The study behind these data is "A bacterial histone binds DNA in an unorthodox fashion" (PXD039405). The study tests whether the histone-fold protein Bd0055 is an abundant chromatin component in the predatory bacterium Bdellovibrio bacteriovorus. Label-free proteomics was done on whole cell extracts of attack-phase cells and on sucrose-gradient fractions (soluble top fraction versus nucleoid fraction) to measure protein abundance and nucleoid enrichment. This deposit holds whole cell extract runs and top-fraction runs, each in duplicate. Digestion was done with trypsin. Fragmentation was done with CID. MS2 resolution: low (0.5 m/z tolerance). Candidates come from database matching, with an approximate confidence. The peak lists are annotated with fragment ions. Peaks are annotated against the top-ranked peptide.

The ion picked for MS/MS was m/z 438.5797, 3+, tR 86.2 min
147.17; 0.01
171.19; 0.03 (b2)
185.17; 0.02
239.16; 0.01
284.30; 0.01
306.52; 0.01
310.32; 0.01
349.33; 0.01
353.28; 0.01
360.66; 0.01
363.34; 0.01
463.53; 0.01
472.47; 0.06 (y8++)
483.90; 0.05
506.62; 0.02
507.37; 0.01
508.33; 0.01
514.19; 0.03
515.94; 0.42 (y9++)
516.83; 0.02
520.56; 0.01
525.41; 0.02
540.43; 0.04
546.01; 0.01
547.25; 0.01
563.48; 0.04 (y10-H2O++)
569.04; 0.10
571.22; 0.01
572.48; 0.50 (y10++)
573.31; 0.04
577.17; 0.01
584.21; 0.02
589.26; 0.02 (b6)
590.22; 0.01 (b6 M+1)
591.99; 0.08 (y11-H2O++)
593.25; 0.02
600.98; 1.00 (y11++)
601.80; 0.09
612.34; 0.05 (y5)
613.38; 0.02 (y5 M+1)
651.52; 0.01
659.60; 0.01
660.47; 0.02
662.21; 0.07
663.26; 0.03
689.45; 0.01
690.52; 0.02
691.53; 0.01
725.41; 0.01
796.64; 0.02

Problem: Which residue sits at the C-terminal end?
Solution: That is lysine (K).

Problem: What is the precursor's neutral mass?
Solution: Take the m/z, subtract 1.00728, multiply what remains by 3, and you get 1312.717 Da.

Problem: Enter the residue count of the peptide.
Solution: The peptide is 12 residues long.

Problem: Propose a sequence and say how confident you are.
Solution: LGLSM[Oxidation]ALSHLQK
Certainty: confident, 99%

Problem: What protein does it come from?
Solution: Large ribosomal subunit protein uL4 (rplD, P61061, Bdellovibrio bacteriovorus), residues 108 to 119.

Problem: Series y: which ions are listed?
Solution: y5, y8, y9, y10 and y11.

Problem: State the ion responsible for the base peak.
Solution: The peak at m/z 600.98 is assigned to y11++, which represents the last 11 residues (GLSMALSHLQK), charge 2+.

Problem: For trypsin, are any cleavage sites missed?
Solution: The peptide contains none.